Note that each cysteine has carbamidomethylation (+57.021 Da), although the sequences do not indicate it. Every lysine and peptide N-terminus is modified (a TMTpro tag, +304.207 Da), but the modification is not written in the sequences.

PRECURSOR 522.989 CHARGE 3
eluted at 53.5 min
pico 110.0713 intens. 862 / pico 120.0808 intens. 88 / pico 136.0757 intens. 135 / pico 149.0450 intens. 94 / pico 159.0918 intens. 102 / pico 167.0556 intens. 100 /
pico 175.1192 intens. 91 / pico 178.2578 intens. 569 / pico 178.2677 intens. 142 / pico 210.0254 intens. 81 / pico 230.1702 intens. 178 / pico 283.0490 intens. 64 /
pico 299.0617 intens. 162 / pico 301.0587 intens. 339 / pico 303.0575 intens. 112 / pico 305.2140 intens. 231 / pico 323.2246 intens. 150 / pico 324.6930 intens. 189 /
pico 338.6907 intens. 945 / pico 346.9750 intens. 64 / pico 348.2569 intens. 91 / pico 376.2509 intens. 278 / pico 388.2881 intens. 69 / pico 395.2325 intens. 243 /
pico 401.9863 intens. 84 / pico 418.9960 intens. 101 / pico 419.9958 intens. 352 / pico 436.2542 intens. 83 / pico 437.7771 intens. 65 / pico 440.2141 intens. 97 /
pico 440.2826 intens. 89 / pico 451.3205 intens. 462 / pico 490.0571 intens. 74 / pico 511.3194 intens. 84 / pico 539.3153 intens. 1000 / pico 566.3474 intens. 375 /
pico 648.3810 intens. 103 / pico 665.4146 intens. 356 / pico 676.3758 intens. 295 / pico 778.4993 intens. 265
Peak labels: 451.3205 = y1 +K, 566.3474 = y2 +D, 665.4146 = y3 +V, 778.4993 = y4 +L, 376.2509 = b1 +A, 539.3153 = b2 +Y, 676.3758 = b3 +H, 338.6907 = b3^2+, 395.2325 = b4^2+ +L, 348.2569 = a1, 511.3194 = a2, 648.3810 = a3, 110.0713 = imm(H), 136.0757 = imm(Y), 305.2140 = cleaved tag
Ranking:
1. AYHLLVDK 99%
Modified residues: only the fixed ones; Theoretical neutral mass: 1565.9427 Da; Matched intensity: 62%; Bond coverage: 7 of 7; Protein's organism: Mus musculus; Precursor neutral mass: 1565.945 Da

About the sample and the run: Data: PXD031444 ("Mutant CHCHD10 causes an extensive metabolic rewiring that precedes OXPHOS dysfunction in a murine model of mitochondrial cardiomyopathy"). Organism of origin: Mus musculus. Cleavage enzyme: trypsin. MS/MS on Orbitrap Fusion Lumos, fragmentation by HCD.